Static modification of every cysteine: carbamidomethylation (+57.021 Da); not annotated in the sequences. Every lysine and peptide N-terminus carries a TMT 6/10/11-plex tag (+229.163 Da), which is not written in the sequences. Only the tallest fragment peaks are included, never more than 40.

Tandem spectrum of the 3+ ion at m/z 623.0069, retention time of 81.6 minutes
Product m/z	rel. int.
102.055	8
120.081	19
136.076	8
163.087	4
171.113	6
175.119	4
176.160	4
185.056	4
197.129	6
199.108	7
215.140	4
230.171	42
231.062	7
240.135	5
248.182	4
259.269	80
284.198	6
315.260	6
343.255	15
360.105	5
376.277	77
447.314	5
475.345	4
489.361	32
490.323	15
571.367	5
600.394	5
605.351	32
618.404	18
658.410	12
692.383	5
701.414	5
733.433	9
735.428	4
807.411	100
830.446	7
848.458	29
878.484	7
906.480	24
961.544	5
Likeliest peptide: IFN[Deamidated]SDVLN[Deamidated]DELK - firm
Precursor mass error: -2.1 ppm
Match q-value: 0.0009
Source protein: Uncharacterized protein YybI (yybI, P37495)
Location: 136-147
Species: Bacillus subtilis
Order taken from the database: none
Identified fragments:
102.055: imm(E)
120.081: imm(F)
230.171: whole tag
231.062: int. N[Deamidated]D
315.260: a1+
343.255: b1+
360.105: int. N[Deamidated]DE
376.277: y1+
489.361: y2+
490.323: b2+
600.394: y3-H2O+
605.351: b3+
618.404: y3+
692.383: b4+
733.433: y4+
807.411: b5+
830.446: y5-H2O+
848.458: y5+
878.484: a6+
906.480: b6+
961.544: y6+

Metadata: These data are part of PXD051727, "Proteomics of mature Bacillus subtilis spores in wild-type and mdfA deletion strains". Sample source (organism): Bacillus subtilis PY79. Sample details: strain: PY79; material: mature spores; extract: high pH reversed-phase peptide fraction; fraction: 1. Proteins were digested with trypsin. These spectra were measured on Orbitrap Fusion.